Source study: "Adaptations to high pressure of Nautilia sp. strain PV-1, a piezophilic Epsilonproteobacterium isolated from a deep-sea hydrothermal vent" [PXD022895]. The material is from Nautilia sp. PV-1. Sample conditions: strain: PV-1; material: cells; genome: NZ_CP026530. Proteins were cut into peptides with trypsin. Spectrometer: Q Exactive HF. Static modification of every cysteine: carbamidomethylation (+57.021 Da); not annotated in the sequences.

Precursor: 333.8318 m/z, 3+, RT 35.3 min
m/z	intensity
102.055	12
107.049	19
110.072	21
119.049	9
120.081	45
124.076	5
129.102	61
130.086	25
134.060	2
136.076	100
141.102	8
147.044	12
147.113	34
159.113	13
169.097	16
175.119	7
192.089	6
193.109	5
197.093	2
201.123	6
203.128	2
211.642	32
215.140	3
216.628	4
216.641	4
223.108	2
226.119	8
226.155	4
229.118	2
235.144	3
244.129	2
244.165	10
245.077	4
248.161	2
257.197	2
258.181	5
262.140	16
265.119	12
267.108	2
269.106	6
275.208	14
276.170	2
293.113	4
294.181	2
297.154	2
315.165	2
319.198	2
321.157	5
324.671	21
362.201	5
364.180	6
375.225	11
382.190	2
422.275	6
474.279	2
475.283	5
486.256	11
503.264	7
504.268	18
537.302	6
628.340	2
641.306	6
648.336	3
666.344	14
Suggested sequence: M(+15.99)SVEDFKK [0.99]
PTMs: oxidation on M1
Monoisotopic mass: 998.4743 Da
Error: -0.7 ppm
Explained intensity: 40%
Backbone bonds with an ion: 5 of 7
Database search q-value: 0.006
Measured neutral mass: 998.474 Da
Order not shown by the fragments: M1-V3
Marked peaks:
ion	m/z
y1	147.113
y2	275.208
y3	422.275
y3^2+	211.642
y4	537.302
y5	666.344
y1-H2O	129.102
y1-NH3	130.086
y2-H2O	257.197
y2-NH3	258.181
y3-NH3^2+	203.128
y5-H2O	648.336
y5-H2O^2+	324.671
E immonium	102.055
F immonium	120.081